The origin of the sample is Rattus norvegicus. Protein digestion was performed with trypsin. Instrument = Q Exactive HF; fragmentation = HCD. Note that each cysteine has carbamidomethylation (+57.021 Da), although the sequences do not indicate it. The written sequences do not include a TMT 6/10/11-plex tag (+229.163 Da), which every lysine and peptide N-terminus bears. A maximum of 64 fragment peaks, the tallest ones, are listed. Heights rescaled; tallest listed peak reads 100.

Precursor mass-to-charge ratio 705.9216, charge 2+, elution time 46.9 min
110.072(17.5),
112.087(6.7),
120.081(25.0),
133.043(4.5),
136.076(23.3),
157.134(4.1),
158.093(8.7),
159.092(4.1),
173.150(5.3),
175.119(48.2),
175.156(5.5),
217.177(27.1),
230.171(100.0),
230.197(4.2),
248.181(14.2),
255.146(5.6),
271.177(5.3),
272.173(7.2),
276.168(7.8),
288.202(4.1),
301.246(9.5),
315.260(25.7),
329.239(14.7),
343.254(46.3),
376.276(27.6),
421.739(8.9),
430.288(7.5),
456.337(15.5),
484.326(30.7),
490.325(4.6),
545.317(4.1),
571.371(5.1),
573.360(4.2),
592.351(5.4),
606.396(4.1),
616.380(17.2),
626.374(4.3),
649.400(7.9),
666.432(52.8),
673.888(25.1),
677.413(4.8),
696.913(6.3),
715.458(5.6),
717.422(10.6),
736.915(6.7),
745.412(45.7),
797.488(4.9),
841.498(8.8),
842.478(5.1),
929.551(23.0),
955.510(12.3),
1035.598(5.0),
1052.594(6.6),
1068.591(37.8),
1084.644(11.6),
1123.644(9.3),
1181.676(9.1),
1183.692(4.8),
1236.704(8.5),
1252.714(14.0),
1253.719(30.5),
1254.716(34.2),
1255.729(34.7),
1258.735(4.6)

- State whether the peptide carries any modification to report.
  Modifications to report: none.

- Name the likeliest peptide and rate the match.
  ILCEPPLALR (99%)

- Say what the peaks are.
  230.171: cleaved tag, 666.432: y6, 175.119: y1, 343.254: b1, 745.412: b4, 1068.591: y9, 315.260: a1, 616.380: b3, 456.337: b2, 955.510: y8, 717.422: a4, 1123.644: b8, 158.093: y1-NH3, 1236.704: b9, 649.400: y6-NH3, 112.087: imm(R-NH3), 1052.594: b7, 696.913: prec-H2O++, 271.177: y2-NH3, 842.478: b5, 133.043: imm(C(cam)), 288.202: y2